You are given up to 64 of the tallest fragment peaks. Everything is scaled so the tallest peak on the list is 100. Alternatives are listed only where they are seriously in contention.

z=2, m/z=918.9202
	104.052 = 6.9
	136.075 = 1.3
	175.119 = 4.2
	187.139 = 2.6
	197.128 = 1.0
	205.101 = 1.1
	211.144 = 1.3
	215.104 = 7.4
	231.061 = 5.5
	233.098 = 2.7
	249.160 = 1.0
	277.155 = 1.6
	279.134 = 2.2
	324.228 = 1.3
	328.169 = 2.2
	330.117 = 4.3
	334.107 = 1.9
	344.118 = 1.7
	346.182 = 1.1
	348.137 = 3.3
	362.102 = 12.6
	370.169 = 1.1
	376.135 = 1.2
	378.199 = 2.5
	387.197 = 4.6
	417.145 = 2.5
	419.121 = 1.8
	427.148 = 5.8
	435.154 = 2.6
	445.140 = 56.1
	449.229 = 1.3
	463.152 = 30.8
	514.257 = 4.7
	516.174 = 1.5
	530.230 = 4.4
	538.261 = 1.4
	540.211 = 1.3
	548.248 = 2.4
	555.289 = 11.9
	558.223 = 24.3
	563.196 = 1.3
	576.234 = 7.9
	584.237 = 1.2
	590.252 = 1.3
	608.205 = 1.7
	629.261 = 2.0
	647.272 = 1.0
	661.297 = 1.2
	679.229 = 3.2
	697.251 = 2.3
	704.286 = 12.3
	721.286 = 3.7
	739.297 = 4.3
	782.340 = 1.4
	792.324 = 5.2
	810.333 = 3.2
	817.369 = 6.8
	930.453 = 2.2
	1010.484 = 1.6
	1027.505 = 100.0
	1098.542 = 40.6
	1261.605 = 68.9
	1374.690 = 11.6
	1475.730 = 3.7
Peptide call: DDMTIYAPILC(mmts)PAPDR
Match confidence: 99%
PTMs: methylthio (MMTS) blocking on C11
Elemental formula: C79H125N19O25S3
Monoisotopic mass: 1835.8256 Da
Precursor mass error: +0.1 ppm
Source protein: Col_cuticle_N domain-containing protein (HPBE_LOCUS7894, A0A183FL14)
Protein's organism: Heligmosomoides polygyrus
Order not shown by the fragments: P12-A13, P14-D15
Fragment assignments:
- M immonium, 104.052
- Y immonium, 136.075
- y1, 175.119
- internal PI, 211.144
- b2, 231.061
- internal IY-CO, 249.160
- internal IY, 277.155
- internal PIL, 324.228
- internal MTI-H2O, 328.169
- a3, 334.107
- internal MTI, 346.182
- b3, 362.102
- y3-NH3, 370.169
- internal TIY, 378.199
- y3, 387.197
- a4, 435.154
- b4-H2O, 445.140
- b4, 463.152
- y9(2+), 514.257
- y5-NH3, 538.261
- y5, 555.289
- b5-H2O, 558.223
- b5, 576.234
- y6, 704.286
- b6-H2O, 721.286
- b6, 739.297
- a7, 782.340
- b7-H2O, 792.324
- b7, 810.333
- y7, 817.369
- y8, 930.453
- y9-NH3, 1010.484
- y9, 1027.505
- y10, 1098.542
- y11, 1261.605
- y12, 1374.690
- y13, 1475.730

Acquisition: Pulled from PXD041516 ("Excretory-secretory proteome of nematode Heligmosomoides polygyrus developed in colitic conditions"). Organism: Heligmosomoides polygyrus bakeri. Recorded for this sample: material: excretory-secretory products; time: L4 stage (6 days post infection). Digested with trypsin. The instrument was LTQ Orbitrap Elite.